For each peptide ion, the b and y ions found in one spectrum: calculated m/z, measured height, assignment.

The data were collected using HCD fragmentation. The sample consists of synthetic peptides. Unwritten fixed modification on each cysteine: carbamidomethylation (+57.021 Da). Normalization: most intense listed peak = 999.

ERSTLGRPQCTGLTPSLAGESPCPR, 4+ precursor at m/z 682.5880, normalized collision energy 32
175.119 : 60 (y1)
265.131 : 100 (y4++)
272.172 : 90 (y2)
286.151 : 20 (b2)
308.647 : 50 (y5++)
432.202 : 40 (y3)
519.932 : 110 (b14+++)
529.255 : 470 (y4)
581.293 : 40 (b16+++)
585.782 : 90 (y11++)
593.293 : 20 (b10++)
616.287 : 450 (y5)
643.817 : 20 (b11++)
644.336 : 20 (b6)
672.328 : 120 (b12++)
721.359 : 20 (y14++)
728.870 : 390 (b13++)
745.330 : 170 (y6)
771.883 : 40 (y15++)
779.394 : 999 (b14++)
802.351 : 899 (y7)
827.920 : 20 (b15++)
871.436 : 699 (b16++)
873.388 : 440 (y8)
927.978 : 260 (b17++)
963.497 : 100 (b18++)
986.472 : 50 (y9)
992.007 : 70 (b19++)
1025.549 : 20 (b9)
1056.529 : 50 (b20++)
1073.504 : 60 (y10)
1170.557 : 30 (y11)

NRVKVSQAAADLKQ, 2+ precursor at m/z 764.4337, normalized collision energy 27
147.076 : 70 (y1)
271.151 : 40 (b2)
275.171 : 300 (y2)
370.220 : 40 (b3)
388.255 : 270 (y3)
477.778 : 30 (b9++)
498.315 : 60 (b4)
503.282 : 70 (y4)
513.296 : 50 (b10++)
570.810 : 470 (b11++)
574.320 : 60 (y5)
597.383 : 90 (b5)
627.352 : 260 (b12++)
645.357 : 50 (y6)
684.415 : 20 (b6)
691.399 : 999 (b13++)
716.394 : 30 (y7)
812.474 : 60 (b7)
883.511 : 70 (b8)
931.484 : 50 (y9)
954.548 : 90 (b9)
1025.585 : 130 (b10)
1030.553 : 20 (y10)
1140.612 : 519 (b11)
1158.648 : 10 (y11)
1253.696 : 350 (b12)
1257.716 : 20 (y12)
1381.791 : 40 (b13)

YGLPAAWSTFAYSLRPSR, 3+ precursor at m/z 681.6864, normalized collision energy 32
175.119 : 20 (y1)
221.092 : 190 (b2)
334.176 : 30 (b3)
359.204 : 40 (y3)
475.264 : 20 (y8++)
548.799 : 40 (y9++)
599.322 : 70 (y10++)
642.838 : 320 (y11++)
735.878 : 370 (y12++)
771.397 : 529 (y13++)
806.915 : 400 (y14++)
855.442 : 999 (y15++)
878.484 : 20 (y7)
911.984 : 20 (y16++)
940.494 : 90 (y17++)

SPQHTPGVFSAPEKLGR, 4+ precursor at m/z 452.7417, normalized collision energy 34
175.119 : 70 (y1)
185.092 : 60 (b2)
225.608 : 30 (b4++)
232.140 : 120 (y2)
237.163 : 30 (y4++)
276.132 : 50 (b5++)
335.522 : 20 (y9+++)
345.224 : 270 (y3)
350.211 : 999 (y6++)
353.169 : 40 (b7++)
385.730 : 260 (y7++)
402.704 : 30 (b8++)
419.903 : 150 (y12+++)
429.246 : 240 (y8++)
450.210 : 110 (b4)
473.319 : 370 (y4)
476.238 : 30 (b9++)
502.780 : 430 (y9++)
519.754 : 10 (b10++)
551.257 : 170 (b5)
552.314 : 40 (y10++)
580.825 : 160 (y11++)
602.362 : 250 (y5)
629.351 : 140 (y12++)
679.875 : 30 (y13++)
699.415 : 979 (y6)
705.331 : 130 (b7)
770.452 : 180 (y7)
804.400 : 70 (b8)
857.484 : 300 (y8)
1004.552 : 150 (y9)
1160.642 : 30 (y11)
1257.695 : 10 (y12)

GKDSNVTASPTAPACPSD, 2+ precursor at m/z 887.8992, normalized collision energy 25
186.124 : 30 (b2)
221.077 : 40 (y2)
318.130 : 999 (y3)
388.183 : 20 (b4)
478.160 : 260 (y4)
502.226 : 20 (b5)
601.294 : 120 (b6)
613.804 : 20 (b13++)
646.250 : 809 (y6)
702.342 : 60 (b7)
717.287 : 120 (y7)
729.338 : 50 (b15++)
773.379 : 180 (b8)
821.380 : 30 (b17++)
860.411 : 320 (b9)
915.388 : 320 (y9)
957.464 : 20 (b10)
1002.420 : 150 (y10)
1058.511 : 80 (b11)
1073.457 : 30 (y11)
1129.548 : 579 (b12)
1174.505 : 50 (y12)
1297.638 : 110 (b14)
1457.669 : 350 (b15)

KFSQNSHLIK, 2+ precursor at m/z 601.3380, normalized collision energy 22
147.113 : 280 (y1)
260.197 : 370 (y2)
276.171 : 280 (b2)
373.281 : 170 (y3)
415.201 : 160 (b7++)
471.743 : 629 (b8++)
528.285 : 959 (b9++)
537.291 : 999 (y9++)
829.395 : 200 (b7)
926.505 : 789 (y8)
942.479 : 320 (b8)
1055.563 : 519 (b9)
1073.574 : 579 (y9)

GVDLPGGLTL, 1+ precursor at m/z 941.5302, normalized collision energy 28
272.124 : 120 (b3)
385.208 : 30 (b4)
482.261 : 30 (b5)
557.329 : 999 (y6)
596.304 : 70 (b7)
670.413 : 70 (y7)
709.388 : 100 (b8)
810.436 : 50 (b9)